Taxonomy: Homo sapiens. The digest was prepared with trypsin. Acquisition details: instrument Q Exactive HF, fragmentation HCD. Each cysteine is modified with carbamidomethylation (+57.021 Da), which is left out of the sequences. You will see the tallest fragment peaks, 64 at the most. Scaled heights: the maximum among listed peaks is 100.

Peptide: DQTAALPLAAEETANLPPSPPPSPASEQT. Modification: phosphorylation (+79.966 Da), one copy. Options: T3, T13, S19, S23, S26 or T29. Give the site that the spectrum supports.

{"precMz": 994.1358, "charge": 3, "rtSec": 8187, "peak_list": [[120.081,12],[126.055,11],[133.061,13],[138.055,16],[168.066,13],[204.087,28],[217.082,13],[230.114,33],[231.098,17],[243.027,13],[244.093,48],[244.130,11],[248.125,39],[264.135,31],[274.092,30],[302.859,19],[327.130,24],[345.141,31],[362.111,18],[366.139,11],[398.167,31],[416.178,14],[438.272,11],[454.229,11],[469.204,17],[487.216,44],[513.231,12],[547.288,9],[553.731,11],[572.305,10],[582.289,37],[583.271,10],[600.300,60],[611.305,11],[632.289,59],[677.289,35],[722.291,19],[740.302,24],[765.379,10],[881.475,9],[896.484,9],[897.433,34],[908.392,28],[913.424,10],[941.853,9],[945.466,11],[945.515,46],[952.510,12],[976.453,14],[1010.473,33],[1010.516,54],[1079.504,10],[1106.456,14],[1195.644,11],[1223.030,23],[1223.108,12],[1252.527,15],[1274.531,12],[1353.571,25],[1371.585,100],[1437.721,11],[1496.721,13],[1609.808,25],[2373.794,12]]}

The modification resides on S19; written in full, DQTAALPLAAEETANLPPS[Phospho]PPPSPASEQT. y9 at 913.424 and y10 at 1010.473 can be matched with the modification on S19, but not with it on S23. Putting the modification on S19 matches y13 at 1371.585, b15 at 1496.721 and b16 at 1609.808; putting it on T13 does not. The ion evidence from y6 at 632.289, y9 at 913.424 and y10 at 1010.473 matches a modified S19 and not a modification on S26.

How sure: confident, 98%
Peak assignments: 248.125 y2 | 632.289 y6 | 913.424 y9 | 1010.473 y10 | 1274.531 y12 | 1371.585 y13 | 244.093 b2 | 345.141 b3 | 416.178 b4 | 487.216 b5 | 600.300 b6 | 881.475 b9 | 952.510 b10 | 1496.721 b15 | 1609.808 b16 | 230.114 y2-H2O | 231.098 y2-NH3 | 1079.504 y11-H3PO4 | 1353.571 y13-H2O | 327.130 b3-H2O | 398.167 b4-H2O | 469.204 b5-H2O | 582.289 b6-H2O | 583.271 b6-NH3 | 572.305 a6 | 217.082 internal-SE | 244.130 internal-TAA | 362.111 internal-PPS[Phospho] | 513.231 internal-PASEQ | 547.288 internal-PPPSPA | 611.305 internal-PLAAEE